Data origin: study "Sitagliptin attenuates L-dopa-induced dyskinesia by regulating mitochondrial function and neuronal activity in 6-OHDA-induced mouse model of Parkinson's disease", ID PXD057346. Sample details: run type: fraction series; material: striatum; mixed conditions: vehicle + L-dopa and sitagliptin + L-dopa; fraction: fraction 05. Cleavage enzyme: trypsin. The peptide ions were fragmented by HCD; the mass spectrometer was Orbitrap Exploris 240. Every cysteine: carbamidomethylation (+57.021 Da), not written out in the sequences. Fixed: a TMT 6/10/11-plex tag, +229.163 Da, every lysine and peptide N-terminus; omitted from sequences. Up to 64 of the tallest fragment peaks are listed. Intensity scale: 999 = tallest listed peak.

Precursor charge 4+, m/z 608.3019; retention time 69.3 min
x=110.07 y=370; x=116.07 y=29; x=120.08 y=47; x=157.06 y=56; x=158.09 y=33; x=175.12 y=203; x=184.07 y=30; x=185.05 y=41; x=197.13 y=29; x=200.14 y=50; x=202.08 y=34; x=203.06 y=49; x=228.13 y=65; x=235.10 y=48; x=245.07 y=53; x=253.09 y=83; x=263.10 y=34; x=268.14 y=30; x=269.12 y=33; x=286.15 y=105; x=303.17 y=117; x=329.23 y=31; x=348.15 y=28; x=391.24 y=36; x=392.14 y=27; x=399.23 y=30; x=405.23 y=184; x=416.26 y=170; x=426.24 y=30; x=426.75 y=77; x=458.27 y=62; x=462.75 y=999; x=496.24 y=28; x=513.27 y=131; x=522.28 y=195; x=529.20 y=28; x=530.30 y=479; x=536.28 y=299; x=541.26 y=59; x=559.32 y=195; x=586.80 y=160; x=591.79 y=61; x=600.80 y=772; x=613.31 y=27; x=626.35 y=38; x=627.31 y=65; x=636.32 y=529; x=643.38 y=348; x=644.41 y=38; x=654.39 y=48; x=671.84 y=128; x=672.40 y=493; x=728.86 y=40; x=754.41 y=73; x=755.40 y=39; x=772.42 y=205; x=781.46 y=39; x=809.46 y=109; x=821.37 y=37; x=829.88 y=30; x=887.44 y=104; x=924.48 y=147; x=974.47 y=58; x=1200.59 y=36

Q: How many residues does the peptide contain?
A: Residue count: 19.

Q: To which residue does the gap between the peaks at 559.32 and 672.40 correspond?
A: gap=113.08; residue=leucine or isoleucine (L/I); residue mass=113.08

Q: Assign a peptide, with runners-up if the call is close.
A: VETLHDFEAANSDELNLQR
Posterior probability: 99%
Alternatives: none close

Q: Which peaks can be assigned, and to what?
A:
- 175.12: y1
- 303.17: y2
- 416.26: y3
- 530.30: y4
- 643.38: y5
- 772.42: y6
- 887.44: y7
- 974.47: y8
- 329.23: b1
- 458.27: b2
- 559.32: b3
- 672.40: b4
- 809.46: b5
- 405.23: b5^2
- 924.48: b6
- 462.75: b6^2
- 536.28: b7^2
- 1200.59: b8
- 600.80: b8^2
- 636.32: b9^2
- 671.84: b10^2
- 728.86: b11^2
- 829.88: b13^2
- 158.09: y1-NH3
- 286.15: y2-NH3
- 399.23: y3-NH3
- 513.27: y4-NH3
- 626.35: y5-NH3
- 754.41: y6-H2O
- 755.40: y6-NH3
- 654.39: b4-H2O
- 591.79: b8-H2O^2
- 627.31: b9-H2O^2
- 821.37: b13-NH3^2
- 781.46: a5
- 184.07: int(NS-H2O)
- 185.05: int(SD-H2O)
- 200.14: int(LN-CO)
- 202.08: int(NS)
- 203.06: int(SD)
- 228.13: int(LN)
- 235.10: int(DF-CO)
- 245.07: int(DE)
- 253.09: int(HD)
- 263.10: int(DF)
- 348.15: int(FEA)
- 392.14: int(DFE)
- 529.20: int(HDFE)
- 110.07: imm. H
- 120.08: imm. F